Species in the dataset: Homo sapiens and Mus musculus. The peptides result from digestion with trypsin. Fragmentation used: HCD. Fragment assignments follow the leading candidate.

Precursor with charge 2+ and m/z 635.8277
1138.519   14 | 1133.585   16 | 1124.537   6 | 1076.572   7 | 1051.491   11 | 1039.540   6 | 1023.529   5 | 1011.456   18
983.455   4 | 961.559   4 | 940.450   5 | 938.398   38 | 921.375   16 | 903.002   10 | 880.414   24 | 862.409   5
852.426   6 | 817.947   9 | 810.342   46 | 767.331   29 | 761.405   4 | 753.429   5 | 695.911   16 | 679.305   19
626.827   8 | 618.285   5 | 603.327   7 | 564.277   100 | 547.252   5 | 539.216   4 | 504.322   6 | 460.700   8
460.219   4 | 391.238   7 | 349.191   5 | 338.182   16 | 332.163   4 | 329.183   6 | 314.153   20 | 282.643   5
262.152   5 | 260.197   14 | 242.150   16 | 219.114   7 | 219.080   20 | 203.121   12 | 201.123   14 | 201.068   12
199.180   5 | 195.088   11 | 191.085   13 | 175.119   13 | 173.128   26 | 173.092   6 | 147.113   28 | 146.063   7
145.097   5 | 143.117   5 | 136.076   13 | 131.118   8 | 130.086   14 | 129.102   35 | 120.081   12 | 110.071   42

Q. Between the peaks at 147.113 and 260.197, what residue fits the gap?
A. The step is 113.084; leucine or isoleucine (L/I) has residue mass 113.084 and matches it.

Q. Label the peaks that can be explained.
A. 147.11 -> y1 +K | 260.20 -> y2 +L | 391.24 -> y3 +M | 504.32 -> y4 +I | 1076.57 -> y10 | 1133.59 -> y11 +G | 195.09 -> b2 +HG | 539.22 -> b6 | 767.33 -> b8 +LD | 880.41 -> b9 +I | 1011.46 -> b10 +M | 1124.54 -> b11 +L | 129.10 -> y1-18 | 130.09 -> y1-17 | 862.41 -> b9-18 | 852.43 -> a9 | 983.46 -> a10 | 626.83 -> p-18(2+) | 110.07 -> imm. H

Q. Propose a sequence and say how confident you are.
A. HGDGATLDIMLK [confident]

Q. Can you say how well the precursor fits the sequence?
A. The theoretical m/z is 635.8266, which gives an error of +1.7 ppm.

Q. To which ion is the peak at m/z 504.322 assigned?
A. m/z 504.322 is labelled y4, which refers to the last 4 residues (IMLK), charge 1+.

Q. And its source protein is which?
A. Puromycin-sensitive aminopeptidase (Npepps, Q11011, Mus musculus), residues 755 to 766.